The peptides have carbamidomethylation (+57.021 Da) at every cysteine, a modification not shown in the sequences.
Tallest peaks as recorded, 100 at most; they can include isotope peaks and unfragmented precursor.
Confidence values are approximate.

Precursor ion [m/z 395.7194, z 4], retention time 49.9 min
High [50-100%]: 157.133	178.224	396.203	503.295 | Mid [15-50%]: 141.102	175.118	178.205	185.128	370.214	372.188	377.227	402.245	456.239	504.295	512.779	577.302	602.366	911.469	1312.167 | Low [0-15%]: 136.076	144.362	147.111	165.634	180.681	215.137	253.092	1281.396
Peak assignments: 157.133 is a_2 | 175.118 is y_1 | 185.128 is b_2 | 253.092 is int(DH) | 370.214 is y_6^2+ | 372.188 is int(K[GG]E) | 402.245 is y_3 | 456.239 is y_8^2+ | 503.295 is y_4 | 504.295 is y_4 13C | 512.779 is y_9^2+ | 577.302 is y_10^2+ | 602.366 is y_5 | 911.469 is y_8
Possible sequences:
* AIK[GG]ELGDHVTNLR (secure)
Mods: a diglycine remnant of ubiquitin on K3; Formula: C67H114N22O22; Error: +0.4 ppm; Share of listed intensity explained: 55%; Bonds covered: 9 of 12; Protein: Ferritin heavy chain (FTH1, P02794); Neutral mass: 1578.848 Da; Order not fixed by the main ion series: A1-I2, G6-D7, N11-L12

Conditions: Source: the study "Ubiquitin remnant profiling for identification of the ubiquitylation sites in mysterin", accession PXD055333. Source organism: Homo sapiens. Experimental condition: strain: HEK293T; material: cells; extract: K-ε-GG ubiquitin remnant peptide enrichment. Digest: trypsin. Precursors were fragmented using HCD; instrument: Orbitrap Fusion Lumos.